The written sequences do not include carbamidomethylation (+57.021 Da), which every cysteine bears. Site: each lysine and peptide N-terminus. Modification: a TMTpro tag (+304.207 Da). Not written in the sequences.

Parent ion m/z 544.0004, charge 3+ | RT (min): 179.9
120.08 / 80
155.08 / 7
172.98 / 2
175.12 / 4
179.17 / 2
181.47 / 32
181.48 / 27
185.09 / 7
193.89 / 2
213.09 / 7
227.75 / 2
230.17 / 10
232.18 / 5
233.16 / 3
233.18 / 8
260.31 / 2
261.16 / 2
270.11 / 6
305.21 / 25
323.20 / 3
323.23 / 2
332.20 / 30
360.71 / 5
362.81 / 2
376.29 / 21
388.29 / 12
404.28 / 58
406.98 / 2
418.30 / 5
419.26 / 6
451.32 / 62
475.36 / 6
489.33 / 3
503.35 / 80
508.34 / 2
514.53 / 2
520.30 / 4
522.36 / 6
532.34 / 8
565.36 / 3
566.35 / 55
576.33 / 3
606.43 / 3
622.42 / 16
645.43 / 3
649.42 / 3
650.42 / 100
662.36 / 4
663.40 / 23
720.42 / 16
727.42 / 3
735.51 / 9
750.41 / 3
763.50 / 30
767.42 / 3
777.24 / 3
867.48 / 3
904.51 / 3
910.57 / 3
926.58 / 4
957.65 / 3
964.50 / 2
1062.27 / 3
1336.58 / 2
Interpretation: VVFIFGPDK - firm
Modified residues: only the fixed ones | Formula: C67[13C]14H126N12[15N]4O18 | Theoretical neutral mass: 1628.9787 Da | Mass error: +0.4 ppm | Bonds covered: 8 of 8 | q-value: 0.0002 | From protein: Peroxiredoxin-6 (Prdx6, O08709) | Precursor neutral mass: 1628.979 Da | Residues the ladder does not order: none
Peak annotations: 120.08 = immonium F, 155.08 = int. GP, 185.09 = int. PD-CO, 213.09 = int. PD, 233.16 = int. FI-CO, 261.16 = int. FI, 270.11 = int. GPD, 305.21 = tag ion, 323.20 = y3-H2O++, 332.20 = y3++, 360.71 = y4++, 376.29 = a1+, 404.28 = b1+, 451.32 = y1+, 475.36 = a2+, 503.35 = b2+, 566.35 = y2+, 622.42 = a3+, 650.42 = b3+, 663.40 = y3+, 720.42 = y4+, 735.51 = a4+, 763.50 = b4+, 867.48 = y5+, 910.57 = b5+

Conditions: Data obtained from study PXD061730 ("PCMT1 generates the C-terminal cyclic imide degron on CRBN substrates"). Species in the dataset: Homo sapiens and Mus musculus. Conditions of this sample: run type: fraction series; material: hippocampus; tmt channels: wild type and Crbn knockout mice (4 each); fraction: 10. The sample was digested using trypsin. Instrument = Orbitrap Eclipse; fragmentation = HCD.